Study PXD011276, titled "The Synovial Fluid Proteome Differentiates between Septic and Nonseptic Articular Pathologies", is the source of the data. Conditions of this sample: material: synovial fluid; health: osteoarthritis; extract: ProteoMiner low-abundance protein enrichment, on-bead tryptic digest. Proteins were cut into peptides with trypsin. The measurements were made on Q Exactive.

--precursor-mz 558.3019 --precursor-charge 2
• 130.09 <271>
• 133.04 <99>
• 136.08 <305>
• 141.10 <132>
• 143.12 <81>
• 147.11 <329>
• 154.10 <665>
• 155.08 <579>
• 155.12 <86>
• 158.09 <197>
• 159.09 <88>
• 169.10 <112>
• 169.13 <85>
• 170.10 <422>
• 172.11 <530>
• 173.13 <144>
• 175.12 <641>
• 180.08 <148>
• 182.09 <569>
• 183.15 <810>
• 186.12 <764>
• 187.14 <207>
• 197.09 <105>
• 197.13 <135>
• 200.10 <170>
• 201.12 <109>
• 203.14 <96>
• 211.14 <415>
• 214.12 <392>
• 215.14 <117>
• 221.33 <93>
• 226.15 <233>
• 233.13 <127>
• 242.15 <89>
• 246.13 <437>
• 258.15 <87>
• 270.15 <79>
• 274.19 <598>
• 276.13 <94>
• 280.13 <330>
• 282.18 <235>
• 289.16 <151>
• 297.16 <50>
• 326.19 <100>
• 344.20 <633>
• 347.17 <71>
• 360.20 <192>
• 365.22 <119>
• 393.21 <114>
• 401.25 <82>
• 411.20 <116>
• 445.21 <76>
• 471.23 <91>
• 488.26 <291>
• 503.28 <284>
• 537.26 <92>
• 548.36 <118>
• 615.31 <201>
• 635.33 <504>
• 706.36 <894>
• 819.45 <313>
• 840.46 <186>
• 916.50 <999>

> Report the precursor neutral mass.
1114.589 Da, the result of (m/z minus 1.00728) times 2.

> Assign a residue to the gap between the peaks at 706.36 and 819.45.
Gap of 113.09 observed, consistent with residue mass 113.08 for leucine or isoleucine (L/I).

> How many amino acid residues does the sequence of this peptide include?
Residues: 11.

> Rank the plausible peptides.
* QAPLAFQAGGR	0.99

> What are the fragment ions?
m/z 158.09: y1-NH3
m/z 172.11: a2
m/z 175.12: y1
m/z 182.09: b2-H2O
m/z 200.10: b2
m/z 280.13: b3-NH3
m/z 282.18: internal APL
m/z 289.16: y3
m/z 297.16: b3
m/z 347.17: internal AFQ
m/z 360.20: y4
m/z 393.21: b4-NH3
m/z 471.23: y5-NH3
m/z 488.26: y5
m/z 635.33: y6
m/z 706.36: y7
m/z 819.45: y8
m/z 916.50: y9

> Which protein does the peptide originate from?
Chondroitin sulfate proteoglycan 4 (CSPG4, F6T201), residues 241 to 251.

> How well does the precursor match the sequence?
Theory gives m/z 558.3014; the error is then +0.8 ppm.